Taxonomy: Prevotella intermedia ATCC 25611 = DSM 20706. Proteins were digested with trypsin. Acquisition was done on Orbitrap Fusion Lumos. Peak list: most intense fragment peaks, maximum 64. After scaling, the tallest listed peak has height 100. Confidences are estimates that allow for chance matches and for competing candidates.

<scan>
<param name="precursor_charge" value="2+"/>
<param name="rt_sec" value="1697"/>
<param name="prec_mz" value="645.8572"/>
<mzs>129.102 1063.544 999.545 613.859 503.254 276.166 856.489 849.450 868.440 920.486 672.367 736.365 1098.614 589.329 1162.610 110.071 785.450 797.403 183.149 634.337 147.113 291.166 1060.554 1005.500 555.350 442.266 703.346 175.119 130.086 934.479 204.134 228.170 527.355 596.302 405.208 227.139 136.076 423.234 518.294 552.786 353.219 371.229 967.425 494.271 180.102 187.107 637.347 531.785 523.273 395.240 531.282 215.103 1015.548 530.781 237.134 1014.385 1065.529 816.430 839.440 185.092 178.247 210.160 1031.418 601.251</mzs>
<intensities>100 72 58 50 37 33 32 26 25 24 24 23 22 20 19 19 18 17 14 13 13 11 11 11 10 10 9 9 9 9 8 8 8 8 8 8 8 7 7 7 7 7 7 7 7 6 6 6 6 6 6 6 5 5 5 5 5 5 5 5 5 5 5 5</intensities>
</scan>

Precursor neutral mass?
By the relation M = (m/z − 1.00728) × 2, M is 1289.700 Da.

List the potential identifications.
KVE[Methyl]AIM[Oxidation]AIETR (prob. 90%)

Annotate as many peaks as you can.
m/z 175.119: y1
m/z 210.160: b2-H2O
m/z 228.170: b2
m/z 276.166: y2
m/z 353.219: b3-H2O
m/z 371.229: b3
m/z 405.208: y3
m/z 442.266: b4
m/z 518.294: y4
m/z 523.273: y9-H2O 2+
m/z 527.355: a5
m/z 555.350: b5
m/z 589.329: y5
m/z 613.859: p-CH4SO 2+
m/z 637.347: p-NH3 2+
m/z 672.367: y6-CH4SO
m/z 736.365: y6
m/z 785.450: y7-CH4SO
m/z 849.450: y7
m/z 856.489: y8-CH4SO
m/z 920.486: y8
m/z 999.545: y9-CH4SO
m/z 1015.548: b9
m/z 1063.544: y9
m/z 1098.614: y10-CH4SO
m/z 1162.610: y10

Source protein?
Metalloendopeptidase PepO (CLI71_04170, A0A0S3UJX5), residues 217 to 227 (not unique: other genes encoding it, 7).